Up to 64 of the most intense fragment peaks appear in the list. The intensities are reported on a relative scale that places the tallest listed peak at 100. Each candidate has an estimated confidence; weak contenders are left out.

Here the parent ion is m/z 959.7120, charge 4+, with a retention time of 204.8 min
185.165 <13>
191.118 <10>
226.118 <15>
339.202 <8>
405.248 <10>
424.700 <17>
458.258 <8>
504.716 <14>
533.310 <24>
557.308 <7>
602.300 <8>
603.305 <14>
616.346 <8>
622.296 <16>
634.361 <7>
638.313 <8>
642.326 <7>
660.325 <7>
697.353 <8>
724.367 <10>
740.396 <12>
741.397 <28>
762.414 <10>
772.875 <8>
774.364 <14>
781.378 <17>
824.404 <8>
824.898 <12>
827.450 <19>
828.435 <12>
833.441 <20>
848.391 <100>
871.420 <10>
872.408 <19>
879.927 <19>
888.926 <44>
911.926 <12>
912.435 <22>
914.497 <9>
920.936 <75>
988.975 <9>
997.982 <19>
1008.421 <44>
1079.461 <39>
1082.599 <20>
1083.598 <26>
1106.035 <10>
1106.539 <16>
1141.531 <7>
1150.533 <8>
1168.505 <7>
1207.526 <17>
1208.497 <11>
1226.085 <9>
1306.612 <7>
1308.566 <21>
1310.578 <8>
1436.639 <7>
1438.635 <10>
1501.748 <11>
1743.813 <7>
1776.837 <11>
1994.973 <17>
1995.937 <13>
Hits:
* AFPQLGGRPGPEGEGSLESQPPPLQTQAC[Carbamidomethyl]PESSC[Carbamidomethyl]LR with an M+1 precursor (fairly confident)
Modifications: carbamidomethylation on C29 and carbamidomethylation on C34
Chemical formula: C162H256N48O56S2
Calculated mass: 3833.8101 Da
Share of listed intensity explained: 53%
Backbone bonds with an ion: 12 of 35
From protein: Protein HEXIM1 (HEXIM1, O94992)
Position in protein: 51-86
Organism: Homo sapiens
Neutral mass: 3834.819 Da (M+1 peak)
Order taken from the database: A1-L5, G6-R8, P9-E14, G15-Q20, P22-L24, P30-E31, S32-R36
Fragment matches: y5 = 622.30; y7 = 848.39; y7++ = 424.70; y8 = 1008.42; y8++ = 504.72; y9 = 1079.46; y10 = 1207.53; y11 = 1308.57; y12 = 1436.64; y15 = 1743.81; y15++ = 872.41; y16++ = 920.94; b5 = 557.31; b8 = 827.45; b14++ = 697.35; b20 = 1994.97; b20++ = 997.98; y16-H2O++ = 911.93; b20-H2O++ = 988.98; a2 = 191.12; PQ internal = 226.12; PQL internal = 339.20; PPPL internal = 405.25; PPPLQ internal = 533.31; y16-H2O++ isotope = 912.44

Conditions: The sample derives from Homo sapiens. Sample details: material: cell lysate tryptic digest; method: 1D RP UHPLC-MS/MS, 480 min gradient. The sample was digested using trypsin. Fragmentation: HCD.